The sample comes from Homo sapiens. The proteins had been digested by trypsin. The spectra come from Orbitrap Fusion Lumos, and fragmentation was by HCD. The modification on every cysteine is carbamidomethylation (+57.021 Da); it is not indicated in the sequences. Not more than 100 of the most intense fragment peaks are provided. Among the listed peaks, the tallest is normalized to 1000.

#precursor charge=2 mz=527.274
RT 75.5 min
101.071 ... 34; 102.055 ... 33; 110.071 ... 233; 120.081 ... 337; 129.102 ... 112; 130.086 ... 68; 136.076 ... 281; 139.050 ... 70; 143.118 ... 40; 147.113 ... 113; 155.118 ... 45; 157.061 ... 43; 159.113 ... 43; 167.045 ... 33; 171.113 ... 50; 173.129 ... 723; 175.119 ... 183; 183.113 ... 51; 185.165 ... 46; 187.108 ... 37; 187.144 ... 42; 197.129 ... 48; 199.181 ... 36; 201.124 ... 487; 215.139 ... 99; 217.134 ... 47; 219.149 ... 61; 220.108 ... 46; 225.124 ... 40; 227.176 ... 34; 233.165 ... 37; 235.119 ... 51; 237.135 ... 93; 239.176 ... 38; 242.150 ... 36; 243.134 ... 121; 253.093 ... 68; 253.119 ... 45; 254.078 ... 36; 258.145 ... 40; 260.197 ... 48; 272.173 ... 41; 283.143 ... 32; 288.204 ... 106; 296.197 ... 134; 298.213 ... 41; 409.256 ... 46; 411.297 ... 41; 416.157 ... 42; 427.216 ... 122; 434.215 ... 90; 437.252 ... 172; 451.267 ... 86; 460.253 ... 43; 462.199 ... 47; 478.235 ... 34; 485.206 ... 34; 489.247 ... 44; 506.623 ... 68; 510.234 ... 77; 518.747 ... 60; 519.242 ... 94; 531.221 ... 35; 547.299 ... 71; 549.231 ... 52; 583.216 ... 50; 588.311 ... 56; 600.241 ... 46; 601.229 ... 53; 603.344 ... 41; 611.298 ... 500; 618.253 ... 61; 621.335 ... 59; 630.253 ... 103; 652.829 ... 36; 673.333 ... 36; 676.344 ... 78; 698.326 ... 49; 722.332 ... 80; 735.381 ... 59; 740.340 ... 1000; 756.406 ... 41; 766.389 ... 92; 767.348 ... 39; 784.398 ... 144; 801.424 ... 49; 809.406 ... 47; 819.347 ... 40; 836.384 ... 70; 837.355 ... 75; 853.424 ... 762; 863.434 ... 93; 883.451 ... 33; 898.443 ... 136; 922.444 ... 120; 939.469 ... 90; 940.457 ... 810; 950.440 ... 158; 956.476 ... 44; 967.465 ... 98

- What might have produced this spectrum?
  LSIQ(+0.98)CYLR (99%)

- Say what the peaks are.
    136.08 imm(Y)
  173.13 a2
  175.12 y1
  183.11 b2-H2O
  201.12 b2
  215.14 int. IQ(+0.98)-CO
  243.13 int. IQ(+0.98)
  288.20 y2
  296.20 b3-H2O
  427.22 y6(2+)
  451.27 y3
  611.30 y4
  740.34 y5
  853.42 y6
  922.44 y7-H2O
  940.46 y7

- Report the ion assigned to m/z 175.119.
  Assignment for m/z 175.119: y1, i.e. the last residue (R), charge 1+.

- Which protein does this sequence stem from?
  Hydroxymethylglutaryl-CoA synthase, mitochondrial (HMGCS2, P54868), residues 257 to 264.

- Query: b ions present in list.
  b2.

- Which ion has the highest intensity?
  Ion: y5. m/z: 740.340. Corresponds to the last 5 residues (QCYLR), charge 1+.